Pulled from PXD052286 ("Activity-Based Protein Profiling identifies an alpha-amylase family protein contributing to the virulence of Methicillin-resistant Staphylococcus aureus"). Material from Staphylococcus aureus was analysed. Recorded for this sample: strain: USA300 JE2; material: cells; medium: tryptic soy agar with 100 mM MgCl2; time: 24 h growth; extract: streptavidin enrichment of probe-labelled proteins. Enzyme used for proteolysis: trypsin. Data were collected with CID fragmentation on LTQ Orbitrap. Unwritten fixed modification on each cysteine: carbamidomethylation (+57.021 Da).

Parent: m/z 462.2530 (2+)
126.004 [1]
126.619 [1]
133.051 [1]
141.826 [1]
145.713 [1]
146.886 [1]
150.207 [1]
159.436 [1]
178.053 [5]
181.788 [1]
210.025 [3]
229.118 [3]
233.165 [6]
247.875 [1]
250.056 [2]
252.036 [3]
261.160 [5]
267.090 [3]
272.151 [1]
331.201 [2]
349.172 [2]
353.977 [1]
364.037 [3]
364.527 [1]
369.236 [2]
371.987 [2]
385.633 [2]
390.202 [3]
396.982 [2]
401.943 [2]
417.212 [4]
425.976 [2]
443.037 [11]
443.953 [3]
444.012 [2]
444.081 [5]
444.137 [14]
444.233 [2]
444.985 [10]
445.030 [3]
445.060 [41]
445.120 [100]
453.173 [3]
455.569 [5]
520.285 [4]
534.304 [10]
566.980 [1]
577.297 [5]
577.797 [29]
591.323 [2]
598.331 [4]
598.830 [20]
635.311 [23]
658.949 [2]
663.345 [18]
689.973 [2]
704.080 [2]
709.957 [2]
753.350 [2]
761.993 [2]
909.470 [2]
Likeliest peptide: IFEPYVR (confidence 50%)
Neutral mass: 922.491 Da
Explained peaks: 663.345 (y5), 534.304 (y4), 233.165 (a2), 261.160 (b2), 390.202 (b3)